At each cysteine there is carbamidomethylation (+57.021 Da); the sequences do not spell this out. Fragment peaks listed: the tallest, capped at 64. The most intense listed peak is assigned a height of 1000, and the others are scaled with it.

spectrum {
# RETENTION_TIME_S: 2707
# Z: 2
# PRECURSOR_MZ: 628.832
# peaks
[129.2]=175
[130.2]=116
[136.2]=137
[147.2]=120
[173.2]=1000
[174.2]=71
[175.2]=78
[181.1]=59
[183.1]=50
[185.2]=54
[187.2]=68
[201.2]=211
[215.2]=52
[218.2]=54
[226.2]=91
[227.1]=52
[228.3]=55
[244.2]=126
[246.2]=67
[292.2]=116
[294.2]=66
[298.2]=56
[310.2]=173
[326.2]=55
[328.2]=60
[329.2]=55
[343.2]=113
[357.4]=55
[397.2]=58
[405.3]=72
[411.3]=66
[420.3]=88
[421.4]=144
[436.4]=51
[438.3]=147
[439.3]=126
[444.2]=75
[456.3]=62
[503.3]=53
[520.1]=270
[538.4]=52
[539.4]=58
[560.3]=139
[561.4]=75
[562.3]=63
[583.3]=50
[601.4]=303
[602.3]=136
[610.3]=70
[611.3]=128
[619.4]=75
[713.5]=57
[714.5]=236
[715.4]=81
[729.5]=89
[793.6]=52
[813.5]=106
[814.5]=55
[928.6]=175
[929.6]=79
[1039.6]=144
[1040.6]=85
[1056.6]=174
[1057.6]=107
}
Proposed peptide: TVQDVLYQYK
Confidence: 99%
Formula: C58H89N13O18
Calculated mass: 1255.6449 Da
Protein: DUF2779 domain-containing protein (Tb11.02.4660, Q384Y7)
Protein positions: 568-577
Taxon: Trypanosoma brucei
Observed mass: 1255.649 Da
Residues the ladder does not order: T1-V2
Peak annotations: y1-H2O at 129.2, imm(Y) at 136.2, y1 at 147.2, a2 at 173.2, b2-H2O at 183.1, b2 at 201.2, y2-H2O at 292.2, y2 at 310.2, b3 at 329.2, y3-H2O at 420.3, y3-NH3 at 421.4, y3 at 438.3, b4 at 444.2, y8-H2O++ at 520.1, y4-H2O at 583.3, y4 at 601.4, y4 iso1 at 602.3, y5 at 714.5, y5 iso1 at 715.4, y6 at 813.5, y6 iso1 at 814.5, y7 at 928.6, y8-NH3 at 1039.6, y8-NH3 iso1 at 1040.6, y8 at 1056.6, y8 iso1 at 1057.6

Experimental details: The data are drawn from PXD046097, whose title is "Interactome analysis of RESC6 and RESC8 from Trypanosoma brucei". The sample was taken from Trypanosoma brucei. Proteolysis was carried out with trypsin. The measurements used Orbitrap Fusion Lumos as the mass spectrometer and HCD for fragmentation. Expect fragment mass errors of up to 0.5 m/z.